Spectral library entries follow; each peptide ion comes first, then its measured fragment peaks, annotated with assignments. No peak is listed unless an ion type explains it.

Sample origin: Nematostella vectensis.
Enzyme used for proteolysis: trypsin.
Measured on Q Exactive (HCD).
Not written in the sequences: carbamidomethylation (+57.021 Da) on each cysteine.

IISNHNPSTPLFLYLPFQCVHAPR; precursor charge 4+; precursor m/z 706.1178
199.1805 19 a2
211.1442 19 internal PL
217.1335 9 internal PF-CO
227.1749 6 b2
233.1656 9 internal LF-CO
245.1286 6 internal PF
249.1598 16 internal LY-CO
261.1597 12 internal LF
272.1717 16 y2
277.1541 14 internal LY
343.2088 17 y3
358.2132 14 internal PLF
424.2228 14 internal FLY
453.1835 8 internal SNHN
471.2981 7 internal PLFL
480.2691 12 y4
507.7496 9 y8^2+
522.2670 8 b10-H2O^2+
556.2771 100 y9^2+
612.8182 23 y10^2+
634.3619 8 internal PLFLY
661.3538 6 b12^2+
679.3531 20 b6
694.3496 16 y11^2+
739.3653 15 y6
750.8908 12 y12^2+
824.4291 11 y13^2+
845.4368 6 b8-H2O
867.4233 13 y7
946.4737 12 b9-H2O
964.4832 15 b9
1014.4958 10 y8
1111.5465 75 y9
1174.6294 7 b11
1224.6321 9 y10
1387.6974 8 y11
Assignment confidence: 99%

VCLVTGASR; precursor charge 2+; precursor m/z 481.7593
72.0815 42 imm V
74.0608 7 imm T
86.0970 44 imm L/I
173.1285 100 internal VT-CO
175.1189 3 y1
201.1234 37 internal VT
232.1114 9 a2
246.1284 3 internal CL-CO
260.1061 37 b2
274.1198 4 internal CL
373.1891 14 b3
390.2087 9 y4
432.2236 3 y8^2+
491.2569 31 y5
590.3259 26 y6
703.4107 42 y7
Assignment confidence: 99%

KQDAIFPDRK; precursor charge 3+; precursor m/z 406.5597
86.0970 53 imm L/I
112.0870 6 imm R-NH3
120.0810 100 b2-H2O^2+
129.1023 20 y1-H2O
130.0862 5 y1-NH3
147.1126 6 y1
240.1347 4 b2-NH3
258.1499 17 y4^2+
303.2143 8 y2
315.1307 4 internal QDA
331.6833 6 y5^2+
418.2430 6 y3
426.1969 6 b4-NH3
443.2230 11 b4
515.2932 49 y4
539.2841 5 b5-NH3
556.3096 20 b5
662.3638 10 y5
Assignment confidence: 99%

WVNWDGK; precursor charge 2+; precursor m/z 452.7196
72.0814 28 imm V
84.0813 38 imm K-NH3
129.1024 100 y1-H2O
130.0861 19 y1-NH3
147.1128 31 y1
159.0916 69 imm W
204.1341 47 y2
258.1603 56 a2
286.1550 7 b2
319.1613 22 y3
505.2409 10 y4
602.2596 9 y5-NH3
619.2839 29 y5
718.3521 16 y6
Assignment confidence: 99%